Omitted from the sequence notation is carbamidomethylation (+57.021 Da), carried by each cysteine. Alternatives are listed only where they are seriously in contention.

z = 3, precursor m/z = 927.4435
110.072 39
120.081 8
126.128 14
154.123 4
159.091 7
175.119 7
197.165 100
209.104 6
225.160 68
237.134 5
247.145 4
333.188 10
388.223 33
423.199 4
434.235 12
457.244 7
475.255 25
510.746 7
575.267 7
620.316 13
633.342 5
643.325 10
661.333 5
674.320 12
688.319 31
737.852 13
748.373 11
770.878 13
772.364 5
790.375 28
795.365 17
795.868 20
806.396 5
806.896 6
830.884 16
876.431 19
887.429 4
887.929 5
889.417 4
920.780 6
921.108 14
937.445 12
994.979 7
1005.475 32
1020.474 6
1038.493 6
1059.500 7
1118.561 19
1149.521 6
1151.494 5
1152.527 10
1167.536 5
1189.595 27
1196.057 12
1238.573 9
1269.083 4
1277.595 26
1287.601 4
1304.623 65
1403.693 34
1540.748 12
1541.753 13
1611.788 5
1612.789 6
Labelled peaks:
1304.623	y11
110.072	Imm-H
1403.693	y12
1005.475	y8
1189.595	y10
1277.595	y21^2+
876.431	y7
1118.561	y9
620.316	y5
770.878	y13^2+
1541.753	y13 isotope
1196.057	y20^2+
1540.748	y13
434.235	y4
748.373	y6
333.188	y3
120.081	Imm-F
159.091	Imm-W
175.119	y1
1059.500	y18^2+
994.979	y17^2+
806.896	y14^2+ isotope
1612.789	y14 isotope
209.104	internal-AH
806.396	y14^2+
1611.788	y14
1151.494	b9-H2O
237.134	internal-HV
1269.083	y21-NH3^2+
423.199	internal-AHVD
1287.601	y11-NH3
Proposed peptide: (+42.01)-LAYSWEFTEAHVDAIEQQWTGTR (90%)
Mods: acetylation on the N-terminus; Monoisotopic mass: 2779.2878 Da; Precursor mass error: +7.5 ppm; Cleavages seen: 17 of 22; Taxon: Homo sapiens; Observed mass: 2779.309 Da; Stretches of unproven order: L1-A2, S4-W5, F7-E9, G21-T22

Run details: The material is from Homo sapiens. The proteins underwent trypsin digestion. The experiment used HCD for fragmentation.